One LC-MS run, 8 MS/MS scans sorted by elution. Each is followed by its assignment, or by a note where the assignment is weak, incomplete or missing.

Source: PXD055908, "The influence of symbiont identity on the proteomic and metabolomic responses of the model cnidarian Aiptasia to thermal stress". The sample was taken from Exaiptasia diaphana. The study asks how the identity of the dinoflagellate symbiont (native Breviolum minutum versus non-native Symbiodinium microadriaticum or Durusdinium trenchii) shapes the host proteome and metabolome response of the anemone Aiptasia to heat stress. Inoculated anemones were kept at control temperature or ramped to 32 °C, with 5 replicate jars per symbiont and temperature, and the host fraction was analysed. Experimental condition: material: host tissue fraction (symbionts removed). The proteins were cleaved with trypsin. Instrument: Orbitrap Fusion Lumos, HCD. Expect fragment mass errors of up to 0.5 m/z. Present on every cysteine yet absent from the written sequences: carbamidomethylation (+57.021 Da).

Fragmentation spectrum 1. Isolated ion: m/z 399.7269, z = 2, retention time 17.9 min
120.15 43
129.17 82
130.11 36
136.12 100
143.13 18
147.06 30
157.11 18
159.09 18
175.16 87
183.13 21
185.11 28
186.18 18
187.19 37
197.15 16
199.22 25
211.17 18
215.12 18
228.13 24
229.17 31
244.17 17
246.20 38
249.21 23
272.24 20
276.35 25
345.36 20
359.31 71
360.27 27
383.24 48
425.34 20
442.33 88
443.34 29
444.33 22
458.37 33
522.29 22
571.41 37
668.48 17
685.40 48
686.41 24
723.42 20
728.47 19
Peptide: INEPGLR [90%]
Chemical formula: C34H59N11O11; Bonds covered: 5 of 6
Assigned peaks: 157.11 y1-H2O, 175.16 y1, 211.17 b2-NH3, 228.13 b2, 345.36 y3, 442.33 y4, 443.34 y4 13C, 571.41 y5, 685.40 y6, 686.41 y6 13C

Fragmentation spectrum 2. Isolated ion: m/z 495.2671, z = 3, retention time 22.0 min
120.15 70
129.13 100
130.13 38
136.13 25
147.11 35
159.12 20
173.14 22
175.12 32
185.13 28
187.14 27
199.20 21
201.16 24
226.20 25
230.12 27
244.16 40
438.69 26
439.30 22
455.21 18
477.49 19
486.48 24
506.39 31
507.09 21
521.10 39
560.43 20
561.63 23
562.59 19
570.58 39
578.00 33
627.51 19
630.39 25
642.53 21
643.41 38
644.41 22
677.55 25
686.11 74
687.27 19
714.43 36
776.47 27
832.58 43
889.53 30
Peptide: not identified

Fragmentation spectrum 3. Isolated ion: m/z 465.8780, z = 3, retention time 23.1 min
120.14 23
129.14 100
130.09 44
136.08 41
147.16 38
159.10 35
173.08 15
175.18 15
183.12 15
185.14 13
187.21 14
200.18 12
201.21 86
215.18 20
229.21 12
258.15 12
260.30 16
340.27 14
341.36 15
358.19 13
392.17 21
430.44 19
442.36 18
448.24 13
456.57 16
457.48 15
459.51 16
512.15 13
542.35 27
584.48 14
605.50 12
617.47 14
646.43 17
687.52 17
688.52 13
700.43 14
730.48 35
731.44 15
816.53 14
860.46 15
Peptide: DLGSYCSHSIEK [90%]
Chemical formula: C58H90N16O22S; Bonds covered: 6 of 11; From protein: Golgi apparatus protein 1 (A0A913YS66); Taxon: Exaiptasia diaphana
Assigned peaks: 129.14 y1-H2O, 136.08 imm Y, 147.16 y1, 201.21 a2, 229.21 b2, 258.15 a3 or y2-H2O, 392.17 b7++, 512.15 y8++, 584.48 y10++, 700.43 y6, 860.46 y7

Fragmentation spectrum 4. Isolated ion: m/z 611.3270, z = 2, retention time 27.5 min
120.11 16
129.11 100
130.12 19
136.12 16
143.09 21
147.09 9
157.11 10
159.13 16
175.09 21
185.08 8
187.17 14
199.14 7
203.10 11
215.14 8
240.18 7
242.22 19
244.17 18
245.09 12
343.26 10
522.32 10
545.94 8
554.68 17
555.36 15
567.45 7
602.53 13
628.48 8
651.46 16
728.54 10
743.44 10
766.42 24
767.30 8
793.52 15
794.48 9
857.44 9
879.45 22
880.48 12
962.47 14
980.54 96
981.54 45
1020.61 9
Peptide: IKTIDEFAER [99%]
Chemical formula: C54H88N14O18; Bonds covered: 6 of 9; From protein: Spectrin alpha chain (A0A913XIN2); Taxon: Exaiptasia diaphana
Assigned peaks: 120.11 imm F, 157.11 y1-H2O, 175.09 y1, 242.22 b2, 343.26 b3, 522.32 y4, 545.94 y9-H2O++, 602.53 p-H2O++, 651.46 y5, 766.42 y6, 767.30 y6 13C, 879.45 y7, 880.48 y7 13C, 962.47 y8-H2O, 980.54 y8, 981.54 y8 13C

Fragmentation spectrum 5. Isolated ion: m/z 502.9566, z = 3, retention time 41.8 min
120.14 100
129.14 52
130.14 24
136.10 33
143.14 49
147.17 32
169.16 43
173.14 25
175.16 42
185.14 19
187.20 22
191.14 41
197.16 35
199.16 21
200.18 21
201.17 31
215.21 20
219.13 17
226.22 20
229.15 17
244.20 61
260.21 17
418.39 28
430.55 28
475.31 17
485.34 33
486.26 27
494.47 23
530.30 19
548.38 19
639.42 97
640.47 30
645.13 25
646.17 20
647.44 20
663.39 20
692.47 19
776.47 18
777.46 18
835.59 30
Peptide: FAPTKVEITYIPK [60%]
Assigned peaks: 120.14 imm F, 129.14 y1-H2O, 136.10 imm Y, 147.17 y1, 191.14 a2, 201.17 b2-H2O, 219.13 b2, 226.22 y2-H2O, 244.20 y2, 430.55 y11+++, 485.34 b9-H2O++, 494.47 b9++, 645.13 y11++

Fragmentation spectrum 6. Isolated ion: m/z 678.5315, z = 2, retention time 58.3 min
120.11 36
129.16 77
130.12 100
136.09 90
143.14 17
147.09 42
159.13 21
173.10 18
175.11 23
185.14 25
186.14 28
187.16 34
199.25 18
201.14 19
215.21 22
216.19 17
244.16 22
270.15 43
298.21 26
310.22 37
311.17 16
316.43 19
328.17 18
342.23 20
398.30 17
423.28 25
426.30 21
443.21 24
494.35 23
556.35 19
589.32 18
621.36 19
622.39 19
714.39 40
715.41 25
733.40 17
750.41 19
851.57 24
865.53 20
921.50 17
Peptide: no confident match

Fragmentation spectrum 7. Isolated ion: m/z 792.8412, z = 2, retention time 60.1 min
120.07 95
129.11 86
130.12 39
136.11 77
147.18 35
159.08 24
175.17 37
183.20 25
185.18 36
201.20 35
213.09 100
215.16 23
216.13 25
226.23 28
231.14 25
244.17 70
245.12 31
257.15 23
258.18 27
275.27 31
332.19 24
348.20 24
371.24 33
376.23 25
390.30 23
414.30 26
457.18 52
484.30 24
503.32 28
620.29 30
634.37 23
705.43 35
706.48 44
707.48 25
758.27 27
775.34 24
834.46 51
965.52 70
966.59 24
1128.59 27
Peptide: no reliable match

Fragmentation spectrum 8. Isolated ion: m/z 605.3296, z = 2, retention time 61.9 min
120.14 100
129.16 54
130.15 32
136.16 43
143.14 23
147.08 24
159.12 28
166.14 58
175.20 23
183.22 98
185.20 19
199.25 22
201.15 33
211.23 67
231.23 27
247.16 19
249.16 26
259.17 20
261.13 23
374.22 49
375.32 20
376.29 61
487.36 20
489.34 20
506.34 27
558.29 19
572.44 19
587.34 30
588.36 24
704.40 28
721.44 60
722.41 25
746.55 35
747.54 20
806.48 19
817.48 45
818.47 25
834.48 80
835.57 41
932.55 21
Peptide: SKIDNYIPIF [75%]
Assigned peaks: 120.14 imm F, 136.16 imm Y, 166.14 y1, 199.25 b2-NH3, 261.13 y2-H2O, 376.29 y3, 489.34 y4, 558.29 b5, 704.40 b6-NH3, 721.44 b6, 722.41 b6 13C, 806.48 a7, 834.48 b7, 835.57 b7 13C